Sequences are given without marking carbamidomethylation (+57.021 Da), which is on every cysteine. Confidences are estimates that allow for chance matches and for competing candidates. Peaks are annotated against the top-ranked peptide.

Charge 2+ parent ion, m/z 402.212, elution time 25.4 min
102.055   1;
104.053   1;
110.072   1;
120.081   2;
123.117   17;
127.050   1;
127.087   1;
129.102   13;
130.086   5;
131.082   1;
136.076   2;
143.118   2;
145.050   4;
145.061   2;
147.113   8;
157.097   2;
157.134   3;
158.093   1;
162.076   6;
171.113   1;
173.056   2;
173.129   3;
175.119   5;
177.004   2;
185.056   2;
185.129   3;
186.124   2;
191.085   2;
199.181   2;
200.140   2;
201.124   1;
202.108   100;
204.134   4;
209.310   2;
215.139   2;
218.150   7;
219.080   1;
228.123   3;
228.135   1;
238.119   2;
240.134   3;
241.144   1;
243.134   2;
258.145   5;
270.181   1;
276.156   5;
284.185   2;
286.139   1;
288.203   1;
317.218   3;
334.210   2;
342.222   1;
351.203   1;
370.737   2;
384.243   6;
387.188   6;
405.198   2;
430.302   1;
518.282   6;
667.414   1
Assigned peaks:
147.113	y1
276.156	y2
405.198	y3
518.282	y4
173.056	b2
286.139	b3
129.102	y1-18
130.086	y1-17
387.188	y3-18
145.061	a2
258.145	a3
102.055	imm(E)
Top hit: DGLIEEK
ID confidence: 0.98
PTMs: none
Chemical formula: C34H58N8O14
Theoretical neutral mass: 802.4072 Da
Matched intensity: 21%
Backbone bonds with an ion: 5 of 6
Precursor neutral mass: 802.409 Da

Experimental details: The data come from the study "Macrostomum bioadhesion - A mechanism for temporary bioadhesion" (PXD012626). The sample was prepared from Macrostomum lignano. Footprint, tail tissue or PNA pull-down proteins reduced (DTT), alkylated (iodoacetamide), digested with trypsin, chymotrypsin, V8, LysC or LysN, ZipTip C18 cleanup; nano-HPLC C18 column coupled to Q Exactive. The sample: strain: DV1. Digestion enzyme: trypsin. Fragmentation: HCD; instrument: Q Exactive.